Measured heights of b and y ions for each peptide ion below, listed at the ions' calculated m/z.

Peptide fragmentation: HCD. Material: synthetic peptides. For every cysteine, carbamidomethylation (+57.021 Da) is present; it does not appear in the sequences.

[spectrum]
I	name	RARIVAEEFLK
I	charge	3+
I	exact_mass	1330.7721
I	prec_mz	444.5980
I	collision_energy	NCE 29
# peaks
147.113   28 = y1
192.627   2 = b3 2+
204.136   1 = y3 2+
260.197   6 = y2
334.222   1 = b6 2+
398.743   9 = b7 2+
407.265   4 = y3
463.264   84 = b8 2+
536.308   4 = y4
536.799   100 = b9 2+
588.343   1 = y10 2+
593.341   50 = b10 2+
665.350   1 = y5
736.388   4 = y6
796.479   1 = b7
835.456   1 = y7
925.521   2 = b8
1072.590   4 = b9

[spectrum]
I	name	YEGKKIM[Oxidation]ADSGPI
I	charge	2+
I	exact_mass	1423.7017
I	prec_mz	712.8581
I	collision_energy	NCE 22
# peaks
229.155   100 = y2
286.176   31 = y3
293.113   22 = b2
350.135   4 = b3
373.208   41 = y4
478.230   7 = b4
488.235   8 = y5
526.758   11 = b9 2+
559.272   18 = y6
566.805   89 = y11 2+
570.274   13 = b10 2+
598.784   15 = b11 2+
606.325   9 = b5
631.326   12 = y12 2+
647.311   44 = b12 2+
706.308   16 = y7
719.409   20 = b6
819.392   7 = y8
866.444   18 = b7
937.481   10 = b8
947.487   14 = y9
1052.508   49 = b9
1132.603   21 = y11
1139.540   21 = b10
1196.562   47 = b11

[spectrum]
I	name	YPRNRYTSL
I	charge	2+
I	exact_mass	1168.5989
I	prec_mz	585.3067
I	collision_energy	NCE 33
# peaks
132.102   37 = y1
219.134   100 = y2
261.123   14 = b2
320.177   9 = y5 2+
320.182   9 = y3
344.188   67 = b5 2+
377.198   13 = y6 2+
417.224   24 = b3
425.720   33 = b6 2+
455.249   45 = y7 2+
476.243   28 = b7 2+
503.775   90 = y8 2+
519.759   83 = b8 2+
531.267   12 = b4
639.346   16 = y5
687.369   12 = b5
753.389   94 = y6

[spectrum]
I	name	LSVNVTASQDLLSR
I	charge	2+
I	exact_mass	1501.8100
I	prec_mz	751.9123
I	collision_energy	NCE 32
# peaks
175.119   25 = y1
201.123   31 = b2
262.151   11 = y2
300.192   6 = b3
375.235   6 = y3
414.235   16 = b4
488.319   11 = y4
513.303   12 = b5
603.346   8 = y5
731.405   10 = y6
818.437   33 = y7
889.474   42 = y8
990.521   100 = y9
1089.590   21 = y10
1203.633   24 = y11

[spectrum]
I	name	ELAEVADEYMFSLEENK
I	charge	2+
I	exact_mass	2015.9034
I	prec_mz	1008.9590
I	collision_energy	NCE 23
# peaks
147.113   7 = y1
243.134   19 = b2
261.156   22 = y2
314.171   21 = b3
390.198   34 = y3
443.214   59 = b4
519.241   48 = y4
542.282   70 = b5
613.319   40 = b6
632.325   25 = y5
719.357   76 = y6
728.346   18 = b7
787.856   3 = y13 2+
852.377   12 = y14 2+
857.389   32 = b8
866.425   72 = y7
887.896   24 = y15 2+
944.438   2 = y16 2+
997.466   63 = y8
1020.452   30 = b9
1151.493   22 = b10
1160.529   60 = y9
1289.572   26 = y10
1298.561   24 = b11
1385.593   6 = b12
1404.599   67 = y11
1475.636   100 = y12
1574.704   25 = y13
1627.720   2 = b14
1703.747   7 = y14
1774.784   3 = y15

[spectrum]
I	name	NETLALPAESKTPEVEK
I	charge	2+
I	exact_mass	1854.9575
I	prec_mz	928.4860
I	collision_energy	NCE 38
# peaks
147.113   9 = y1
244.093   78 = b2
276.155   13 = y2
345.140   45 = b3
375.224   22 = y3
458.225   15 = b4
504.266   2 = y4
529.262   31 = b5
601.319   100 = y5
607.817   11 = y11 2+
642.346   6 = b6
702.367   33 = y6
830.462   11 = y7
917.494   14 = y8
939.478   12 = b9
1046.536   9 = y9
1117.573   9 = y10
1214.626   73 = y11
1327.710   8 = y12
1511.832   2 = y14

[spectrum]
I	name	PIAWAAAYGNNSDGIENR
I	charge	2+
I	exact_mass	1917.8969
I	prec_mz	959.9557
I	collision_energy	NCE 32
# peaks
175.119   22 = y1
211.144   56 = b2
282.181   100 = b3
289.162   19 = y2
418.204   12 = y3
468.261   19 = b4
539.298   14 = b5
588.310   86 = y5
610.335   27 = b6
681.372   14 = b7
703.337   18 = y6
790.369   12 = y7
1018.455   20 = y9
1075.476   73 = y10
1238.540   62 = y11
1309.577   62 = y12
1380.614   77 = y13
1451.651   58 = y14
1637.730   23 = y15
1708.767   27 = y16

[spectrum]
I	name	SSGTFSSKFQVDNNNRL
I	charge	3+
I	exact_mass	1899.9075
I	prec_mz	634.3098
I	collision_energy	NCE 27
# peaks
132.102   13 = y1
175.071   38 = b2
232.093   5 = b3
288.203   3 = y2
333.140   17 = b4
373.183   2 = y6 2+
402.246   7 = y3
480.209   3 = b5
516.289   11 = y4
560.281   5 = y9 2+
624.328   17 = y10 2+
630.332   40 = y5
667.844   32 = y11 2+
711.360   84 = y12 2+
745.359   59 = y6
784.894   100 = y13 2+
835.418   25 = y14 2+
844.427   38 = y7
863.929   81 = y15 2+
885.414   3 = b16 2+
907.445   9 = y16 2+
929.436   4 = b9
972.486   19 = y8
1057.495   8 = b10
1119.554   24 = y9
1334.681   3 = y11

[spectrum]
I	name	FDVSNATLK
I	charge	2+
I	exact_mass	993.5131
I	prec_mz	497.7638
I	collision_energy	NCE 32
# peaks
147.113   34 = y1
260.197   16 = y2
263.103   96 = b2
361.245   13 = y3
362.171   6 = b3
366.716   5 = y7 2+
432.282   7 = y4
546.325   19 = y5
633.357   100 = y6
732.425   100 = y7
847.452   59 = y8